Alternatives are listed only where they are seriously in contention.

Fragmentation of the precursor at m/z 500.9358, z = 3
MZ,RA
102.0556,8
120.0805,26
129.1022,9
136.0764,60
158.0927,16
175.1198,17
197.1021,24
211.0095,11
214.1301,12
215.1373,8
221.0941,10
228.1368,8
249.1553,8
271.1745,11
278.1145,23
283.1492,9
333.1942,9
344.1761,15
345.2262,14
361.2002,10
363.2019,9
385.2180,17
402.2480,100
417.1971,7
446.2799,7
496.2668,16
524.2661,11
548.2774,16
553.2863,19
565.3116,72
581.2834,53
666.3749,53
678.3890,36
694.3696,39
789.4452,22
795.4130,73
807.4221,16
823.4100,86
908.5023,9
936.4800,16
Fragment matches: y1 +R 175.12, y3 +GL 345.23, y4 +G 402.25, y5 +Y 565.31, y6 +L 678.39, b2 +GR 214.13, b3 +F 361.20, b4 +Y 524.27, b5 +G 581.28, b6 +L 694.37, b7 +E 823.41, y1-NH3 158.09, y2-NH3 271.17, y4-NH3 385.22, y5-NH3 548.28, b2-NH3 197.10, b3-NH3 344.18, a4 496.27, a5 553.29, a6 666.37, a7 795.41, int. YG 221.09, int. GGL 228.14, int. YGG 278.11, immonium E 102.06, immonium F 120.08, immonium Y 136.08
Sequences that fit:
1. GRFYGLELYGGLR (99%)
Theoretical neutral mass: 1499.7885 Da
Mass error: -1.9 ppm
Intensity explained: 86%
Bonds covered: 10 of 12
Taxon: Oryctolagus cuniculus
Measured neutral mass: 1499.786 Da

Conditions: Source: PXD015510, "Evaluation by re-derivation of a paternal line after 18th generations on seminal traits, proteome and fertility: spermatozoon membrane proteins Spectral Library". Organism: Oryctolagus cuniculus cuniculus. Enzyme used for proteolysis: trypsin. Source instrument: TripleTOF 5600.